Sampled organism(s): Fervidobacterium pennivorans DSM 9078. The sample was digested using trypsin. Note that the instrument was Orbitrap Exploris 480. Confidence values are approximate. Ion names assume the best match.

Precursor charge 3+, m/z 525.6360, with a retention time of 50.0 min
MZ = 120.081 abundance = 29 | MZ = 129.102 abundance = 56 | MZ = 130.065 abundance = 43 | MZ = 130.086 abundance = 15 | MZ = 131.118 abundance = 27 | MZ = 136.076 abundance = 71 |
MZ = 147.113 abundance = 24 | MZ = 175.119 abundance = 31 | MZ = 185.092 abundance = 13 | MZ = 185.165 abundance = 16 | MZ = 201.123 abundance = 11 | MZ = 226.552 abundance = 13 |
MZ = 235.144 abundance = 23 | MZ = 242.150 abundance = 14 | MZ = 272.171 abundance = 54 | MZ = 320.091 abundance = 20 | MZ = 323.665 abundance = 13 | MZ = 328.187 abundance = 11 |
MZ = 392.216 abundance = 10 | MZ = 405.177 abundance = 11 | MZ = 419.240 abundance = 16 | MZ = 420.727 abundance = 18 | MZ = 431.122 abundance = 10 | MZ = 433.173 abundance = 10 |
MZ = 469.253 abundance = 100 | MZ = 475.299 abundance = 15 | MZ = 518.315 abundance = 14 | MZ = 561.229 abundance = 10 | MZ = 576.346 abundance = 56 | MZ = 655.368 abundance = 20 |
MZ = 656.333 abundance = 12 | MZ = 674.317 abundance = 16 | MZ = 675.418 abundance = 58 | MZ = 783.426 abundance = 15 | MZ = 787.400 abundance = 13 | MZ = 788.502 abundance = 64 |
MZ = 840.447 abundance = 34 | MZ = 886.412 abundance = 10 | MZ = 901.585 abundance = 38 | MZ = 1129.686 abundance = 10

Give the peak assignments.
| m/z | ion |
|---|---|
| 175.119 | y1 +R |
| 475.299 | y4 +TAK |
| 576.346 | y5 +T |
| 675.418 | y6 +V |
| 788.502 | y7 +I |
| 901.585 | y8 +I |
| 1129.686 | y10 +DI |
| 242.150 | b2 +IQ |
| 561.229 | b5 +GM(+15.99)D |
| 674.317 | b6 +I |
| 787.400 | b7 +I |
| 320.091 | internal-GM(+15.99)D |
| 433.173 | internal-GM(+15.99)DI |

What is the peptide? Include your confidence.
IQGM(+15.99)DIIIVTTAKR (0.99)

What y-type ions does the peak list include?
y1, y4, y5, y6, y7, y8 and y10.

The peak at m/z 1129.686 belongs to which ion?
m/z 1129.686 is due to y10, that is, the last 10 residues (DIIIVTTAKR), charge 1+.

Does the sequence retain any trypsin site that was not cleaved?
No cut occurred after K13, so the count is 1.

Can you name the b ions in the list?
b2, b5, b6 and b7.